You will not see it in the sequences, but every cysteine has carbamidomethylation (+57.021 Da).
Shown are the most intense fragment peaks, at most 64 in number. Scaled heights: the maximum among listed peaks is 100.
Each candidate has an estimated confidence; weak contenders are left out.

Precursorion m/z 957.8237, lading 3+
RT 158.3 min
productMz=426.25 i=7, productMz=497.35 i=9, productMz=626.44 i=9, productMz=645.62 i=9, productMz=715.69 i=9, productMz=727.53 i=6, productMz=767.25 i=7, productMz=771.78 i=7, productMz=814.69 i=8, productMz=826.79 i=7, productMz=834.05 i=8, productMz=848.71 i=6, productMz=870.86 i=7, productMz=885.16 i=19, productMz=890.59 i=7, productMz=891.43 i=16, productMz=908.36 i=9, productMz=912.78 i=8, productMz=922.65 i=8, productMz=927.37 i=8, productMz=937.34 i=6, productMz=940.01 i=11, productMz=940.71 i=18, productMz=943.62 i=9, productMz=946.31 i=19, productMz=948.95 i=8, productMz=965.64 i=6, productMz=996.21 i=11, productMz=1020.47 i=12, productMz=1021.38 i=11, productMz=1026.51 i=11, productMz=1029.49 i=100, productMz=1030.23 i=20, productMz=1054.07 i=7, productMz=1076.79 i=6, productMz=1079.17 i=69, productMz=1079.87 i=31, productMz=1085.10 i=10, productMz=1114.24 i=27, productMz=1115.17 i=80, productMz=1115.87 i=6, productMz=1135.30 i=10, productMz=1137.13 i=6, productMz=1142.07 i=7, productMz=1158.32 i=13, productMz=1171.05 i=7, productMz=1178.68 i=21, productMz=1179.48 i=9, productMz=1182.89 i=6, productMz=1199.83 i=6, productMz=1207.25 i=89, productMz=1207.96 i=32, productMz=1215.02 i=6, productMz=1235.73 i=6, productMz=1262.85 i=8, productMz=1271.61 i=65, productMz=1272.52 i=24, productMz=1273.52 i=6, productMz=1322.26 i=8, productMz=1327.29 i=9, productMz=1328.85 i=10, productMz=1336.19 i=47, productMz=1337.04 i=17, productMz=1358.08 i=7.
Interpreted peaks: y9 = 940.71, y19++ = 1029.49, y20++ +V = 1079.17, y22++ +QA = 1178.68, y23++ +G = 1207.25, y24++ +E = 1271.61, y25++ +E = 1336.19, b9 = 943.62, b20++ = 1079.87, b23++ +AAN = 1207.96, y24-H2O++ = 1262.85, y25-H2O++ = 1327.29, y6-NH3 or b6-H2O = 626.44, y17++ or y25+++ = 891.43
Call: SLEEGQAVEFEVVEGDRGPQ[Deamidated]AANVVKL (confidence 50%); else SLEEGQAVEFEVVEGDRGPQAAN[Deamidated]VVKL (confidence 35%)
Positional isomers that this scan does not fully resolve.
Taxon: Staphylococcus aureus

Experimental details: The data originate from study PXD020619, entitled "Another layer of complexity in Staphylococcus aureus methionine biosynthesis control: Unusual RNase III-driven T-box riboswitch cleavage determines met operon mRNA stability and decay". In terms of species, the sample is from Staphylococcus aureus subsp. aureus str. Newman. The sample: strain: Newman; material: cells; medium: chemically defined medium without methionine; treatment: methionine addition after methionine deprivation; dose: 10 mM methionine; time: 60 min after methionine addition; method: Orbitrap Elite, label-free. Enzymatic digestion was performed using trypsin. These are CID spectra. Low-resolution MS/MS; allow 0.5 m/z on fragment masses.